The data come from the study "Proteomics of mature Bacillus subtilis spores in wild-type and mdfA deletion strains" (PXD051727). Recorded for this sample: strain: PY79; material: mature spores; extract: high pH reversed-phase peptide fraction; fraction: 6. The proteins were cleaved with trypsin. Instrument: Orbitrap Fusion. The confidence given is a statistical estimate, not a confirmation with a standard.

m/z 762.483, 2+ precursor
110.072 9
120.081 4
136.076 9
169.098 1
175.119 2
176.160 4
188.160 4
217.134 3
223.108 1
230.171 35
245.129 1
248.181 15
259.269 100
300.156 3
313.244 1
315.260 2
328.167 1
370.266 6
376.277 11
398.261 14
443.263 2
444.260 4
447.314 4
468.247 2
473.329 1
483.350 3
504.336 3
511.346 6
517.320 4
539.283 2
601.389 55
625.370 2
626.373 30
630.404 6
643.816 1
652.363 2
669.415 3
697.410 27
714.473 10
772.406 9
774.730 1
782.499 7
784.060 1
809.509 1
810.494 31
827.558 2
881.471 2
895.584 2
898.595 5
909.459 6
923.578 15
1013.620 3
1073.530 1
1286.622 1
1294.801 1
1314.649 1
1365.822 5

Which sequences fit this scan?
[TMT6plex]-PAIDAIIPGAK[TMT6plex] - secure, 99%

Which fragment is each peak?
230.171 -> whole tag, 300.156 -> internal-AID, 370.266 -> a2+, 376.277 -> y1+, 398.261 -> b2+, 447.314 -> y2+, 483.350 -> a3+, 504.336 -> y3+, 511.346 -> b3+, 601.389 -> y4+, 626.373 -> b4+, 669.415 -> a5+, 697.410 -> b5+, 714.473 -> y5+, 782.499 -> a6+, 810.494 -> b6+, 827.558 -> y6+, 895.584 -> a7+, 898.595 -> y7+, 923.578 -> b7+, 1013.620 -> y8+

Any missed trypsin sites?
Missed cleavages: none.

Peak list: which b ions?
b2, b3, b4, b5, b6 and b7.

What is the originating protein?
Uncharacterized oxidoreductase YccK (yccK, P46905), residues 271 to 281.